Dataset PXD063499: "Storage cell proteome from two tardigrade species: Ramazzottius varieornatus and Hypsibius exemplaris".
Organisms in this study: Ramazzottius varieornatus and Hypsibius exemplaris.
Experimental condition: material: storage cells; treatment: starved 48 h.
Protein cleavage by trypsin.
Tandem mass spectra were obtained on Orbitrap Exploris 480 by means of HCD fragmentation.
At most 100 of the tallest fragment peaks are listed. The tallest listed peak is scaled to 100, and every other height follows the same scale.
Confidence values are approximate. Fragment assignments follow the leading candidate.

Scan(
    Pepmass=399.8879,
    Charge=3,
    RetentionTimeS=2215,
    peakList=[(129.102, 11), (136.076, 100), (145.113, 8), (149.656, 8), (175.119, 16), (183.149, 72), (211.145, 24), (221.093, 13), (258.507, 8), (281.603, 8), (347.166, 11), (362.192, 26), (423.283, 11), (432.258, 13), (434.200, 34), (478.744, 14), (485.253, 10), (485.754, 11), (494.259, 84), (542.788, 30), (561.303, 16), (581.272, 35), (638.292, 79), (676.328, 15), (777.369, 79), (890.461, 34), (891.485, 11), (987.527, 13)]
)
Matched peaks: y1-H2O (129.102), a2 (183.149), b2 (211.145), y9³⁺ (362.192), y3 (432.258), y8-H2O²⁺ (485.253), y8-NH3²⁺ (485.754), y8²⁺ (494.259), y9²⁺ (542.788), y4 (561.303), y5 (676.328), y6 (777.369), y7 (890.461), y8 (987.527)
Rank 1: LPPLTDEERK (almost certain, 99%)
Cleavages seen: 7 of 9 | Protein's organism: Ramazzottius varieornatus | Order not shown by the fragments: E8-K10